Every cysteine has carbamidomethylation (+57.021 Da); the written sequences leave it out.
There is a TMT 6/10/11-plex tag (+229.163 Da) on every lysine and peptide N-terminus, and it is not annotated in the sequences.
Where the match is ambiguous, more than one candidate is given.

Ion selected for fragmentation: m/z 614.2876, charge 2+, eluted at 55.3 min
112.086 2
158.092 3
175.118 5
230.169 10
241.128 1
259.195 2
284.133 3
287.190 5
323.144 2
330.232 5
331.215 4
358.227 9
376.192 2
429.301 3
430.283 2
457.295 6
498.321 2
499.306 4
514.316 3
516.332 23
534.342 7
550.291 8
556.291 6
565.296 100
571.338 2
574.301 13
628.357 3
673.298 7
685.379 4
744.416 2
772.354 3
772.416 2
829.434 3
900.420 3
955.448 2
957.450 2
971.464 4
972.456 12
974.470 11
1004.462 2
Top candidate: GAVGGGGSGGS[Phospho]R
Estimated confidence: 0.80
Could also be: GAVGGGGS[Phospho]GGSR, probability 0.20
Species: Chlamydomonas reinhardtii
Observed mass: 1226.561 Da
Assignments for the leading candidate:
112.086 2 imm. R-17
158.092 3 y1-17
175.118 5 y1
230.169 10 intact tag
241.128 1 n/a
259.195 2 a1
284.133 3 n/a
287.190 5 b1
323.144 2 n/a
330.232 5 a2
331.215 4 n/a
358.227 9 b2
376.192 2 n/a
429.301 3 a3
430.283 2 n/a
457.295 6 b3
498.321 2 n/a
499.306 4 n/a
514.316 3 b4
516.332 23 n/a
534.342 7 n/a
550.291 8 n/a
556.291 6 n/a
565.296 100 parent-98(2+)
571.338 2 b5
574.301 13 n/a
628.357 3 b6
673.298 7 y9-98
685.379 4 b7
744.416 2 a8
772.354 3 n/a
772.416 2 b8
829.434 3 b9
900.420 3 n/a
955.448 2 n/a
957.450 2 n/a
971.464 4 n/a
972.456 12 n/a
974.470 11 n/a
1004.462 2 n/a

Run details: Sample origin: Chlamydomonas reinhardtii. Digestion protease: trypsin. Fragmentation mode: HCD.